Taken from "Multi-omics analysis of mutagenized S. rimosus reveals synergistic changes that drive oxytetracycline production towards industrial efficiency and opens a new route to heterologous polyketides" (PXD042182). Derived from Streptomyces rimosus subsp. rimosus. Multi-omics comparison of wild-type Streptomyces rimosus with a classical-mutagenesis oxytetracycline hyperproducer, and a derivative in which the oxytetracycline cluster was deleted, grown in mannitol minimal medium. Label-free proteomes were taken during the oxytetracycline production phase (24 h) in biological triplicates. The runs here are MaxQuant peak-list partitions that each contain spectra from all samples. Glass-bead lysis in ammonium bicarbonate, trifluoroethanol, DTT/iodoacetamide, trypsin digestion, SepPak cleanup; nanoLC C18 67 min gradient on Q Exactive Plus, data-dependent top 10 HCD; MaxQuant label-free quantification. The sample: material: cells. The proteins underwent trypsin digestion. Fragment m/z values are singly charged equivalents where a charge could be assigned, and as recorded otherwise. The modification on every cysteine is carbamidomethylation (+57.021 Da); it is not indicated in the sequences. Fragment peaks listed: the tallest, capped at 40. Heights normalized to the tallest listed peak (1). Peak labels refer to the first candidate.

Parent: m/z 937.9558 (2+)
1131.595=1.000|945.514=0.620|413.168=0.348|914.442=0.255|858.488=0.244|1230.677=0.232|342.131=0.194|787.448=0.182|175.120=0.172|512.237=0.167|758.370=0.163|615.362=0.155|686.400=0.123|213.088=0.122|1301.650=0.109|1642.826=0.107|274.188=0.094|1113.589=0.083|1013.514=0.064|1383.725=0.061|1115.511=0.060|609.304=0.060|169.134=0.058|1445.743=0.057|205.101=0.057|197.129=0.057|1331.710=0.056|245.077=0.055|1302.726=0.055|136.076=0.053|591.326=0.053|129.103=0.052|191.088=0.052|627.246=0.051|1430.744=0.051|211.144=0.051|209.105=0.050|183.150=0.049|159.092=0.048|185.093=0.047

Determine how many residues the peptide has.
Its length is 19 residues.

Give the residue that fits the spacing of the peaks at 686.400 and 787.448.
The two peaks differ by 101.048; this matches threonine (T), residue mass 101.048.

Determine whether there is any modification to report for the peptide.
No reportable modification.

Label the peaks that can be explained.
y1 +R (175.120), y7 (615.362), y8 +A (686.400), y9 +T (787.448), y10 +A (858.488), y11 +S (945.514), y12 +W (1131.595), y13 +V (1230.677), y15 +EA (1430.744), y17 +PD (1642.826), y12-H2O (1113.589), b6-H2O (627.246), a2 (205.101), int PD-CO (185.093), int PD (213.088), int DE (245.077), int PDE (342.131), int PDEA (413.168), int PDEAV (512.237), immonium W (159.092)

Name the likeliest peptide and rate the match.
1. MTPDEAVWSATAGGAAALR (99%)

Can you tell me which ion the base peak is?
m/z: 1131.595 | Ion: y12 | Description: the last 12 residues (WSATAGGAAALR), charge 1+

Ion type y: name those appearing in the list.
y1, y7, y8, y9, y10, y11, y12, y13, y15 and y17.

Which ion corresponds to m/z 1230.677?
m/z 1230.677 is labelled y13, which refers to the last 13 residues (VWSATAGGAAALR), charge 1+.